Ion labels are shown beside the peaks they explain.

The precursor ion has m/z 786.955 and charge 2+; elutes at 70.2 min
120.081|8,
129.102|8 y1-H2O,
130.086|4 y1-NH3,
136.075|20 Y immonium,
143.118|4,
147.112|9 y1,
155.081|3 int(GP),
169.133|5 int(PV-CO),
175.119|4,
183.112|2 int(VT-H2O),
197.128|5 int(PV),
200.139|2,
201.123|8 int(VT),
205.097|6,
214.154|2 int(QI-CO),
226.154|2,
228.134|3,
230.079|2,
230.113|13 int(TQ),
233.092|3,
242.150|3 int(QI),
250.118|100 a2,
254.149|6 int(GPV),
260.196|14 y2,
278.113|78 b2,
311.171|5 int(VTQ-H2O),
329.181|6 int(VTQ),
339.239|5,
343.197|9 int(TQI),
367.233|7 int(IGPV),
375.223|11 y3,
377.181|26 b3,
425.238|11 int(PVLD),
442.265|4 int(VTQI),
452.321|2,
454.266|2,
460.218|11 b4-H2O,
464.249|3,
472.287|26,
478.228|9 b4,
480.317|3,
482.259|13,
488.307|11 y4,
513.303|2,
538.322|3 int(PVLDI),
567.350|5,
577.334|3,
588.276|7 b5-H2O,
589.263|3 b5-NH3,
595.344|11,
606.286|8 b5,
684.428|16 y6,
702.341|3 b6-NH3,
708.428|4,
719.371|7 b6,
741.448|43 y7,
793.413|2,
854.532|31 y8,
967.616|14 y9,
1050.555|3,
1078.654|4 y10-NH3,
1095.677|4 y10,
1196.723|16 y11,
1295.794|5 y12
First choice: [Carbamidomethyl]-GYVTQIIGPVLDIK
Chance of being right: 70%
Competing matches: other - 30%

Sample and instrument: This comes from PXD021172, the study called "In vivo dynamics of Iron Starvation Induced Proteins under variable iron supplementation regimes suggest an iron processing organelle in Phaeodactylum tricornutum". The sample was prepared from Phaeodactylum tricornutum. Proteins were proteolysed with trypsin. Measurements were performed with Q Exactive Plus as the instrument.